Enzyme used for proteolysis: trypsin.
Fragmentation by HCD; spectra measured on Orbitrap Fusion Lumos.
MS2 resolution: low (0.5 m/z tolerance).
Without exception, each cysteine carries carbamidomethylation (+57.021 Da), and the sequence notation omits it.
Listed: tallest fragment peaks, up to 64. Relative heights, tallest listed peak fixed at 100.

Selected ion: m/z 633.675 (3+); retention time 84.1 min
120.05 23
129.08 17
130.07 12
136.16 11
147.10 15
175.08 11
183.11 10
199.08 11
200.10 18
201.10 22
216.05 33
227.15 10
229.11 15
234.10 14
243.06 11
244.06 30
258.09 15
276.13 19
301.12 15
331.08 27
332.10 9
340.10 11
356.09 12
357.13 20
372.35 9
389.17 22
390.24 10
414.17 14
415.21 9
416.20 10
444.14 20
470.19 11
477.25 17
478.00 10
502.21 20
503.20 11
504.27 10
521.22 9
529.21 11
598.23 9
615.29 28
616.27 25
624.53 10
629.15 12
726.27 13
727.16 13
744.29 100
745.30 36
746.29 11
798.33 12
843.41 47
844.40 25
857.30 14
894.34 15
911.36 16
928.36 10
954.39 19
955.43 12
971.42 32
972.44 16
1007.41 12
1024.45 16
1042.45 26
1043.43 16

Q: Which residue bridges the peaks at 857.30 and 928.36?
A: For a gap of 71.06, the match is alanine (A), with residue mass 71.04.

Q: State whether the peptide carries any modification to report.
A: No, there is none to report.

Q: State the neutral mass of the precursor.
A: Neutral mass = 3 × (m/z − 1.00728) = 1898.003 Da.

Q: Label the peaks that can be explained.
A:
- y1 +K, 147.10
- y2 +E, 276.13
- y3 +I, 389.17
- y4 +L, 502.21
- y5 +L, 615.29
- y7 +VE, 843.41
- y8 +Q, 971.42
- y9 +A, 1042.45
- b2 +SQ, 216.05
- b3 +D, 331.08
- b4 +I, 444.14
- b6 +GQ, 629.15
- b8 +DL, 857.30
- b9 +A, 928.36
- b10^2 +Q, 529.21
- y2-H2O, 258.09
- b7-H2O or y6-H2O, 726.27
- y6 or b7, 744.29
- y7 M+1, 844.40
- y8 M+1, 972.44
- y9 M+1, 1043.43

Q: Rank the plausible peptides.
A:
#1 SQDIGQDLAQVELLIEK 99%

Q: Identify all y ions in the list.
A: y1, y2, y3, y4, y5, y7, y8 and y9.

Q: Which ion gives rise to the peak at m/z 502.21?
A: The peak at m/z 502.21 is y4: the last 4 residues (LIEK), charge 1+.

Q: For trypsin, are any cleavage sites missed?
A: None were missed.

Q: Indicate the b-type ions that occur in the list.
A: b2, b3, b4, b6, b8, b9 and b10.